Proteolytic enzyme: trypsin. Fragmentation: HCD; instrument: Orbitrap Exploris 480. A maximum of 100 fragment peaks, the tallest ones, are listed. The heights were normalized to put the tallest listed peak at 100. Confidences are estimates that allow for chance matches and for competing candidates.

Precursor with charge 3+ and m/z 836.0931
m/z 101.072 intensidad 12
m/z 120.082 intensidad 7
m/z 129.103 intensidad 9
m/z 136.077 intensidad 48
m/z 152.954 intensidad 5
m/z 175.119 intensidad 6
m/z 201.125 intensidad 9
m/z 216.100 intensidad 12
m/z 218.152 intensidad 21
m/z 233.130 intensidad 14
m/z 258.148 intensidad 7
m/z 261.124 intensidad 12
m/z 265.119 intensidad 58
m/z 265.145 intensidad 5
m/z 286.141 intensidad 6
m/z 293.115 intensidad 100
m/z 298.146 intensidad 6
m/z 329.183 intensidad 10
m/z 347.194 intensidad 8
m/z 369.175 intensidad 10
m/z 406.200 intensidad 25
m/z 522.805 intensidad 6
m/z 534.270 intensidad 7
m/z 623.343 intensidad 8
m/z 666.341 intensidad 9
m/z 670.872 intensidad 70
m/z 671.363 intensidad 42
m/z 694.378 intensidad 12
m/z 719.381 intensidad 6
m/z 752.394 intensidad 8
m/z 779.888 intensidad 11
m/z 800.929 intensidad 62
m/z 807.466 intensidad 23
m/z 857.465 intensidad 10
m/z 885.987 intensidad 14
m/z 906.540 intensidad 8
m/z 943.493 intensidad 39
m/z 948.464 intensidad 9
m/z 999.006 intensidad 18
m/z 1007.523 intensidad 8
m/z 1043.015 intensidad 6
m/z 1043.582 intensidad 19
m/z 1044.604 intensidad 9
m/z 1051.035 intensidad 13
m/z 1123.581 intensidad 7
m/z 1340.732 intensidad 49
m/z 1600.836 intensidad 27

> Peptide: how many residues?
Length: 22 residues.

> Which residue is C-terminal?
Lysine, i.e. K.

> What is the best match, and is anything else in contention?
- YELSQN[+0.9840]GLPYPAEHVLAYLEAK [98%]

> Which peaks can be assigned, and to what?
{"218.152": "y2", "347.194": "y3", "623.343": "y5", "694.378": "y6", "807.466": "y7", "906.540": "y8", "1043.582": "y9", "1340.732": "y12", "670.872": "y12^2+", "752.394": "y13^2+", "1600.836": "y14", "800.929": "y14^2+", "857.465": "y15^2+", "885.987": "y16^2+", "943.493": "y17^2+", "1007.523": "y18^2+", "1051.035": "y19^2+", "293.115": "b2", "406.200": "b3", "129.103": "y1-H2O", "201.125": "y2-NH3", "329.183": "y3-H2O", "999.006": "y18-NH3^2+", "265.119": "a2", "216.100": "internal SQ", "233.130": "internal PY-CO", "261.124": "internal PY", "286.141": "internal N[+0.9840]GL", "534.270": "internal PAEHV", "101.072": "imm Q", "136.077": "imm Y"}